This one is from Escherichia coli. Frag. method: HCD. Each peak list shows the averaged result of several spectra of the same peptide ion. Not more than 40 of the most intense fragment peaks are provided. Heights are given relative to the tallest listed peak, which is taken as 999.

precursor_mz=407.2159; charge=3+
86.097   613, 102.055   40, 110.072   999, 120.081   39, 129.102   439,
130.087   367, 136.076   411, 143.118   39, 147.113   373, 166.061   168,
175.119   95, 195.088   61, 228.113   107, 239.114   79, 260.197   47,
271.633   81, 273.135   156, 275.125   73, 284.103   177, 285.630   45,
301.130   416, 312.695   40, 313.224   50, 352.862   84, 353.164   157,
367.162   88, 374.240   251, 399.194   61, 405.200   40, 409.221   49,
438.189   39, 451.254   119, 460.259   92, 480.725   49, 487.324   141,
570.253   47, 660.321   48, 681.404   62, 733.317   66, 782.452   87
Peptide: YHHTGHIGGIK
Reliability: very high
Calculated monoisotopic mass: 1218.6258 Da; Explained intensity: 81%; Protein match: Large ribosomal subunit protein uL13 (rplM, P0AA10); Organism: Escherichia coli
Fragment assignments:
| m/z | ion |
|---|---|
| 86.097 | immonium L/I |
| 110.072 | immonium H |
| 129.102 | y1-H2O |
| 130.087 | y1-NH3 |
| 136.076 | immonium Y |
| 147.113 | y1 |
| 195.088 | int GH |
| 239.114 | int HT |
| 260.197 | y2 |
| 273.135 | a2 |
| 275.125 | int HH |
| 301.130 | b2 |
| 312.695 | y6 2+ |
| 352.862 | y10 3+ |
| 367.162 | b6 2+ |
| 374.240 | y4 |
| 409.221 | int TGHI |
| 438.189 | b3 |
| 451.254 | y9-H2O 2+ |
| 460.259 | y9 2+ |
| 480.725 | b9 2+ |
| 487.324 | y5 |
| 681.404 | y7 |
| 733.317 | b6 |
| 782.452 | y8 |